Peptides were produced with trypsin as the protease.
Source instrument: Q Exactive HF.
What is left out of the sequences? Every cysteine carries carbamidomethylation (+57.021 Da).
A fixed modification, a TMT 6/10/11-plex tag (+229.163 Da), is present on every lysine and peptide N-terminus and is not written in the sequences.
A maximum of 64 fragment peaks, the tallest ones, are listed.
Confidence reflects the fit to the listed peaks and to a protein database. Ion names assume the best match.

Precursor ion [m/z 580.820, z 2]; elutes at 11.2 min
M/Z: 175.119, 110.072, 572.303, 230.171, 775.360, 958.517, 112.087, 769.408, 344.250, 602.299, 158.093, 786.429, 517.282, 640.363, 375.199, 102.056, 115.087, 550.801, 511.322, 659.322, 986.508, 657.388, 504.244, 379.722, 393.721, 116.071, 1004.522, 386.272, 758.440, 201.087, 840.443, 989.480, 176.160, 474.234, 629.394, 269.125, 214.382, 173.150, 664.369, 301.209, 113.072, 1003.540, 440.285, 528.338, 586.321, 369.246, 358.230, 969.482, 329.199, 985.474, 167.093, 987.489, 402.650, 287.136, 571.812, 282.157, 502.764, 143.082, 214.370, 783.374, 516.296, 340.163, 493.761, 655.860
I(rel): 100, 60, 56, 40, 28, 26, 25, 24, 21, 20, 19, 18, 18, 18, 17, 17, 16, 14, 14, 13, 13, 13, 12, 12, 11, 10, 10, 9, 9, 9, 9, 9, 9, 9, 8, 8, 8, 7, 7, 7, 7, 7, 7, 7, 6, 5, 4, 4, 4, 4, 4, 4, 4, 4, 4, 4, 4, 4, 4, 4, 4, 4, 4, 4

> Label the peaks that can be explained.
175.119  y1
375.199  y3
504.244  y4
775.360  y7
386.272  b1
657.388  b4
329.199  b4++
786.429  b5
393.721  b5++
986.508  b7
493.761  b7++
158.093  y1-NH3
287.136  y2-NH3
440.285  b2-NH3
511.322  b3-NH3
640.363  b4-NH3
769.408  b5-NH3
840.443  b6-NH3
969.482  b7-NH3
629.394  a4
758.440  a5
958.517  a7
571.812  parent-H2O++
572.303  parent-NH3++
115.087  internal-AA-CO
143.082  internal-AA
201.087  internal-AE
102.056  E immonium
112.087  R-NH3 immonium
230.171  whole tag

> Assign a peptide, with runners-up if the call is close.
RAAEEAER
Conf.: 95%

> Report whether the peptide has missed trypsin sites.
1: after R1.

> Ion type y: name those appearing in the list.
y1, y3, y4 and y7.

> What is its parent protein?
Hepatocyte growth factor-regulated tyrosine kinase substrate (Hgs, Q99LI8), residues 495 to 502.

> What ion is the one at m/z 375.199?
The peak at m/z 375.199 belongs to y3, i.e. the last 3 residues (AER), charge 1+.